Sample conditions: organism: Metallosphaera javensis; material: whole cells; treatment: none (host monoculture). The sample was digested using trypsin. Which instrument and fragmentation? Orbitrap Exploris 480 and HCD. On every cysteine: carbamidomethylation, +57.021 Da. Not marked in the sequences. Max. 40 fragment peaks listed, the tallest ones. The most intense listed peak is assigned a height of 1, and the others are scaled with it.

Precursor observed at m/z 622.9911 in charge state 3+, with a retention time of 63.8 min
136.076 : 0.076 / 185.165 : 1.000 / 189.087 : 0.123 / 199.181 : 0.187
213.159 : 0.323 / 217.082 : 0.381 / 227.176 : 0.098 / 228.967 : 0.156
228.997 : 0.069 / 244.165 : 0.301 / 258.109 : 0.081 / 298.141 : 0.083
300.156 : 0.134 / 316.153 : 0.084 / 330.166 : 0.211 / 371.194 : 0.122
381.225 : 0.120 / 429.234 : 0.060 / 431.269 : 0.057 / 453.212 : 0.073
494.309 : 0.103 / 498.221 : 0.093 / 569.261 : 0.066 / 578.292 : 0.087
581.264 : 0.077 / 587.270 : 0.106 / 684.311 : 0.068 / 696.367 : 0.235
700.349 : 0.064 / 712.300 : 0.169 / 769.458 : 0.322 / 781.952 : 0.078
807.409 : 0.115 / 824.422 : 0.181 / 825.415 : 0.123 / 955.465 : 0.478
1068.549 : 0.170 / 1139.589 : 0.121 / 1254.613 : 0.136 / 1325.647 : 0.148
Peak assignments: 244.165 -> y2 | 381.225 -> y3 | 494.309 -> y4 | 696.367 -> y6 | 824.422 -> y7 | 955.465 -> y8 | 1068.549 -> y9 | 1139.589 -> y10 | 1254.613 -> y11 | 1325.647 -> y12 | 213.159 -> b2 | 429.234 -> b4 | 185.165 -> a2 | 189.087 -> int(SE-CO) | 217.082 -> int(SE) | 258.109 -> int(ADA) | 300.156 -> int(IAD) | 330.166 -> int(SEI) | 371.194 -> int(IADA) | 453.212 -> int(SDLH)
Ranked matches:
  LVSEIADALMQSDLHPK (prob. 0.99)
Modifications: none | Molecular formula: C81H135N21O27S | Share of listed intensity explained: 67% | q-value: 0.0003 | Precursor neutral mass: 1865.951 Da